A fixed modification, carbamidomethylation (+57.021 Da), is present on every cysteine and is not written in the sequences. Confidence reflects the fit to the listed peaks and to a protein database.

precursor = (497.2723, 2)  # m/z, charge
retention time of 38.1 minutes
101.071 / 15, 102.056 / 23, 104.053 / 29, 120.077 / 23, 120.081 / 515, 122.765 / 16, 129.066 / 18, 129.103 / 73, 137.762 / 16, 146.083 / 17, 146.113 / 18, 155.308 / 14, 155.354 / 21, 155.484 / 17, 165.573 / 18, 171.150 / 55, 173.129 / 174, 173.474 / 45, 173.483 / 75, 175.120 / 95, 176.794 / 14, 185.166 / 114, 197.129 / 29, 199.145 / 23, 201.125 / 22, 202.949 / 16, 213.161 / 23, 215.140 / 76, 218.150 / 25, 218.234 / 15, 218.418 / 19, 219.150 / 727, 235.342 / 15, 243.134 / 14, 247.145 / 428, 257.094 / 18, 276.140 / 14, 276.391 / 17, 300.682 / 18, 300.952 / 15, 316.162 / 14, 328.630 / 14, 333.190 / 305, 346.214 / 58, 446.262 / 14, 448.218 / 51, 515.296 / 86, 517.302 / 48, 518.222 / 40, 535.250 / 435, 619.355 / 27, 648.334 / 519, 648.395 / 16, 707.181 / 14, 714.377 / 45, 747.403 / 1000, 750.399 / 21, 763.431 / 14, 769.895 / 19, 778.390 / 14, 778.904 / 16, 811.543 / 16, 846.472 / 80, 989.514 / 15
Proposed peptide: FVVISDGTR (99%)
PTMs: none
Theoretical neutral mass: 992.5291 Da
Explained intensity: 81%
Protein match: Damage-control phosphatase ARMT1-like metal-binding domain-containing protein (DVU_1887, Q72AV3)
Residues whose order the peaks leave open: G7-T8
Fragment matches:
  120.081 F immonium
  171.150 VV-CO internal
  173.129 IS-CO internal
  175.120 y1
  185.166 VI-CO internal
  199.145 VV internal
  201.125 IS internal
  213.161 VI internal
  219.150 a2
  247.145 b2
  316.162 y3-NH3
  333.190 y3
  346.214 b3
  448.218 y4
  518.222 y5-NH3
  535.250 y5
  648.334 y6
  747.403 y7
  846.472 y8

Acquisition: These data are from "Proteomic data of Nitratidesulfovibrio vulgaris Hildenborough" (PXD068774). In terms of species, the sample is from Nitratidesulfovibrio vulgaris str. Hildenborough. The proteins underwent trypsin digestion. How were the spectra acquired? On Orbitrap Fusion, using HCD.